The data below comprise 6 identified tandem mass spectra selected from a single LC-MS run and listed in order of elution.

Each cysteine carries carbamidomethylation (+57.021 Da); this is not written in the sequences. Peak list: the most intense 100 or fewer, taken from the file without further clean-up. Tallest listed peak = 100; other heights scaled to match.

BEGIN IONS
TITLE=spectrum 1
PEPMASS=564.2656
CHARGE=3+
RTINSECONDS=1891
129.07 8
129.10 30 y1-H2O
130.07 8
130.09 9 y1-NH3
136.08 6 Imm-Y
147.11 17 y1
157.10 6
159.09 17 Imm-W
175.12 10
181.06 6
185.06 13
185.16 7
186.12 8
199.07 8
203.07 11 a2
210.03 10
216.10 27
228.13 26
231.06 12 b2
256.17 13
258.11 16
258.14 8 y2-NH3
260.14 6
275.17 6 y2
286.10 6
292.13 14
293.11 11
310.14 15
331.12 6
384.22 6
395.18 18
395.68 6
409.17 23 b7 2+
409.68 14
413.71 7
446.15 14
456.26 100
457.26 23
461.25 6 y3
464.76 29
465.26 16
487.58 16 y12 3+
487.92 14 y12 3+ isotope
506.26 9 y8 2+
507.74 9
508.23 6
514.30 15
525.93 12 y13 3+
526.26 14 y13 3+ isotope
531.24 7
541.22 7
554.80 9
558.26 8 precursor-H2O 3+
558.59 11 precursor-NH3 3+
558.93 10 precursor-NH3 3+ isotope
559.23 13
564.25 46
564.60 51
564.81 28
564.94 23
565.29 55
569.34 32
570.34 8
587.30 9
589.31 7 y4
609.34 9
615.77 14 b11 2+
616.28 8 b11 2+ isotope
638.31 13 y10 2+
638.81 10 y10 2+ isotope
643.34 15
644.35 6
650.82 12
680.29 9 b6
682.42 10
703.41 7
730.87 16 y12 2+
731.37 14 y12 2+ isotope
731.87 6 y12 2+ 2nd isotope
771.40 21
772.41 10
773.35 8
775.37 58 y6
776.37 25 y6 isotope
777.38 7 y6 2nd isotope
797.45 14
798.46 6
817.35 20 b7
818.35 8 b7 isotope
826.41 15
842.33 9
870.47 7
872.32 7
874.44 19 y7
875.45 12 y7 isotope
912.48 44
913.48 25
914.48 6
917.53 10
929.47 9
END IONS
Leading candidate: DDGKTYHVGEQWQK (confidence 99%)
Bond coverage: 10 of 13

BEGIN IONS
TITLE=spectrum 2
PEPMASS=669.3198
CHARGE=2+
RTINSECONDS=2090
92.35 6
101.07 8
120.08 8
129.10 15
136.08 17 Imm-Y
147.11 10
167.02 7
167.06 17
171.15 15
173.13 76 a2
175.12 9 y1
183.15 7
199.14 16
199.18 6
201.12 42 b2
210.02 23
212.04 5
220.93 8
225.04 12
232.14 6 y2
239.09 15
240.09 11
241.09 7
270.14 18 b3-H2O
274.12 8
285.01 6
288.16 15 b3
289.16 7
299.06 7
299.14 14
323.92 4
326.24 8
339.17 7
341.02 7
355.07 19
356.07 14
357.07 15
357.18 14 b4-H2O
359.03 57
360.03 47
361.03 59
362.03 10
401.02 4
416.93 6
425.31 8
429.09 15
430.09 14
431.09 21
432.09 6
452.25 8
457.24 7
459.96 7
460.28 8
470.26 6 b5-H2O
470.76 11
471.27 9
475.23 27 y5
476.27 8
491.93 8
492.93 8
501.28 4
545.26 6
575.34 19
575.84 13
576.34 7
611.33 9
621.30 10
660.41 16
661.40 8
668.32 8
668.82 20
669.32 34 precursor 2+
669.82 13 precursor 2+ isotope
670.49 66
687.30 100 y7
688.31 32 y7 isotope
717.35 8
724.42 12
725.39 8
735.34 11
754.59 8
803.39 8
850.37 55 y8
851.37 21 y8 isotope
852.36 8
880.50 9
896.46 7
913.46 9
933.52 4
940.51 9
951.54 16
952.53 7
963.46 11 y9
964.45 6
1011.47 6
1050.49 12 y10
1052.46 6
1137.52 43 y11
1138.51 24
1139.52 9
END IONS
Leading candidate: TVSSLYPDGEGGR (confidence 99%)
Bond coverage: 8 of 12

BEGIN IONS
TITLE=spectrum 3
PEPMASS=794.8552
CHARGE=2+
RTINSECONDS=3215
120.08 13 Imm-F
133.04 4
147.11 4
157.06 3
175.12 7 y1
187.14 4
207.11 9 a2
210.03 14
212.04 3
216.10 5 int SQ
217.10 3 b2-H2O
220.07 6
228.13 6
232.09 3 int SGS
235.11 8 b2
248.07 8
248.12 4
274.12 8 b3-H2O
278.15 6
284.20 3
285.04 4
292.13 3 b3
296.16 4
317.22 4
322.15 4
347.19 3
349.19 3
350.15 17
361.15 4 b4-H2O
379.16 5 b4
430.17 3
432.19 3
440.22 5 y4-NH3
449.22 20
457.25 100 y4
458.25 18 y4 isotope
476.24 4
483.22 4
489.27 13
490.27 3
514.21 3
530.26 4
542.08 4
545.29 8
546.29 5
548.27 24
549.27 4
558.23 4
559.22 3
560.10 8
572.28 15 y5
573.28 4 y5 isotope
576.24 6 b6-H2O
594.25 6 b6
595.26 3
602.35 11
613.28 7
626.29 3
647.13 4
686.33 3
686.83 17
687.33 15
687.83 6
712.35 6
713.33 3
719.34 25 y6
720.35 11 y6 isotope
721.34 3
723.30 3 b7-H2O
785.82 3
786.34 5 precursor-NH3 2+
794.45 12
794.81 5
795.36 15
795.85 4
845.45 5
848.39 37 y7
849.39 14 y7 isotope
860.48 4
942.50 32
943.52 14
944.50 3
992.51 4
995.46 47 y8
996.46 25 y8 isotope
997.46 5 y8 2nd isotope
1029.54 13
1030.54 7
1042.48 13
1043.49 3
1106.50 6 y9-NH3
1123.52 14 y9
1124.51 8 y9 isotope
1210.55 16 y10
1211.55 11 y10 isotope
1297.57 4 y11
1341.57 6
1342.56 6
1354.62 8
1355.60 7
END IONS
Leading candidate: FSGSSQFEFDPNAR (confidence 99%)
Bond coverage: 10 of 13

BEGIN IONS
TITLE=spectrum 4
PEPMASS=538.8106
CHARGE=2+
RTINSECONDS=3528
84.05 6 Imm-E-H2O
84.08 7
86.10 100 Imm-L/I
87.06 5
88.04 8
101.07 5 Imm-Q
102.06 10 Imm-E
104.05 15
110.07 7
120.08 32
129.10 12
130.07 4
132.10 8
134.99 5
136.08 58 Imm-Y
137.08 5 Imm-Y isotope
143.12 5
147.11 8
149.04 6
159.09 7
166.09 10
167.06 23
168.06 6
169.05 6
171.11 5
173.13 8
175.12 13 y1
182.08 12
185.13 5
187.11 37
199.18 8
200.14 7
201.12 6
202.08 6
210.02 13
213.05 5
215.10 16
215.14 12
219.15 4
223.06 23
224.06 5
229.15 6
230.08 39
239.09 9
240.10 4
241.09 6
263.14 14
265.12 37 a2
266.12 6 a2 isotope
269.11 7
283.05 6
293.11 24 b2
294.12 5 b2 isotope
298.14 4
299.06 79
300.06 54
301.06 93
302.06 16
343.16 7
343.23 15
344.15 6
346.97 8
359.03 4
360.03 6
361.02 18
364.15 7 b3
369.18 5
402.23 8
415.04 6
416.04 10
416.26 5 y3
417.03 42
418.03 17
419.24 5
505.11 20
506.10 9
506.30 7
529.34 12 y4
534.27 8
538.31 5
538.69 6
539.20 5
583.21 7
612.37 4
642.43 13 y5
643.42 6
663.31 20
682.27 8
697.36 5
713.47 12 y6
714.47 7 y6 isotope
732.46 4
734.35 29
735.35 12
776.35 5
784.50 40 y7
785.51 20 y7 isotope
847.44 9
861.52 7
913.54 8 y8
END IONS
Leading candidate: YEAALLQLR (confidence 95%)
Bond coverage: 7 of 8

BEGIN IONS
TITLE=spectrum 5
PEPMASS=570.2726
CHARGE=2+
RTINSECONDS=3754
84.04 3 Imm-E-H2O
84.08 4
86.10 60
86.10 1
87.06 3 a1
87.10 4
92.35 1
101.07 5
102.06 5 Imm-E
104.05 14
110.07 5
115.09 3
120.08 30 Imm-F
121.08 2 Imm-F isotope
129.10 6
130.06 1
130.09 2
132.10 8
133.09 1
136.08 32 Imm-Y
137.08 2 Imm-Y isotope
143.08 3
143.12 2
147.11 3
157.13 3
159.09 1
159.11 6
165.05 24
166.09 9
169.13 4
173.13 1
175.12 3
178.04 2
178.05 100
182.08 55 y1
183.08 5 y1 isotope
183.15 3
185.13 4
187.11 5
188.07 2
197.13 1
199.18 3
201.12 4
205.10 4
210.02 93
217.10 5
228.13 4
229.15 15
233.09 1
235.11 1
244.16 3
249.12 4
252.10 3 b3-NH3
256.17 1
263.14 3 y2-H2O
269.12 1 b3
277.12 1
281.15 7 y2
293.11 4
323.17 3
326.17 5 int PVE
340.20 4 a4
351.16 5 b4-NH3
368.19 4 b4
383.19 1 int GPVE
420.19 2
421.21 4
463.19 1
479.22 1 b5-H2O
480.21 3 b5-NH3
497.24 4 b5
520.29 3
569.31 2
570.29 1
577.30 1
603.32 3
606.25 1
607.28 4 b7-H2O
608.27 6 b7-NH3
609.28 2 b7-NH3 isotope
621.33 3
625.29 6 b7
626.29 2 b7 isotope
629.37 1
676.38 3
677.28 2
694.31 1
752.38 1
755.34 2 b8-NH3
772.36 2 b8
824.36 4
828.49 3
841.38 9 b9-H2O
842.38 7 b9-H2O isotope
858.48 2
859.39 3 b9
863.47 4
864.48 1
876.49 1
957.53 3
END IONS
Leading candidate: NGPVEGAFSVY (confidence 99%)
Bond coverage: 7 of 10

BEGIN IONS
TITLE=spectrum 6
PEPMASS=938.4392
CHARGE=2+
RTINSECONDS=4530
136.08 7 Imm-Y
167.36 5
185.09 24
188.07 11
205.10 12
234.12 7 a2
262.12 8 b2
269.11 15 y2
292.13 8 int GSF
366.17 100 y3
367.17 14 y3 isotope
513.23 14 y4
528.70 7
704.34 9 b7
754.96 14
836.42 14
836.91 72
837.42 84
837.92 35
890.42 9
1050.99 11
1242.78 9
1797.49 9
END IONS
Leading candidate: NFASVQGVSLESGSFPSY (confidence 90%)
Bond coverage: 5 of 17

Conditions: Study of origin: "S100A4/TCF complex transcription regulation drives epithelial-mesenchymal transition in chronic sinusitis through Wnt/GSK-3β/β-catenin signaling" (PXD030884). Taxonomy: Homo sapiens. Sample details: material: nasal mucosa tissue; clinical group: chronic rhinosinusitis. Protease: trypsin. The fragmentation method was HCD, and the measurements were made on Q Exactive HF.